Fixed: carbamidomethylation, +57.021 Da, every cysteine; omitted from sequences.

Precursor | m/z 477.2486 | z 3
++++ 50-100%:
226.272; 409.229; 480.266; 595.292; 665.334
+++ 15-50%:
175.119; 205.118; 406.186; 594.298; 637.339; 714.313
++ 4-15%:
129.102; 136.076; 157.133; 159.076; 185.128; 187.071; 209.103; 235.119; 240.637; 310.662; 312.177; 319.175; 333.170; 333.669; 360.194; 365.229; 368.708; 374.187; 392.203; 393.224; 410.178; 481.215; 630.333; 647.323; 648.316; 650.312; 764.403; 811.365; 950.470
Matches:
#1 ALAHSNAVADAPHR - near certain, 99%
Modifications: none | Formula: C60H96N22O19 | Error: +1.2 ppm | Share of listed intensity explained: 60% | Bonds covered: 10 of 13 | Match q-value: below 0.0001 | Protein: Signal recognition particle subunit SRP72 (CHLRE_03g182500v5, A8JH66) | Order not fixed by the main ion series: A1-L2, A3-H4, S5-N6
Fragment assignments: 175.119: y1, 312.177: y2, 409.229: y3, 205.118: y3^2, 240.637: y4^2, 595.292: y5, 333.669: y6^2, 185.128: b2, 393.224: b4, 594.298: b6, 665.334: b7, 333.170: b7^2, 764.403: b8, 950.470: b10, 392.203: y3-NH3, 647.323: b7-H2O, 157.133: a2, 365.229: a4, 637.339: a7, 159.076: internal AD-CO, 187.071: internal AD, 209.103: internal AH, 235.119: internal PH, 410.178: internal AHSN

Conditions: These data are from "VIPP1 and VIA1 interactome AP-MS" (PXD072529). The study covers Synechocystis sp. PCC 6803 and Chlamydomonas reinhardtii. Conditions of this sample: extract: co-immunoprecipitation eluate, in-gel trypsin digest. Digest: trypsin. Fragmented by HCD.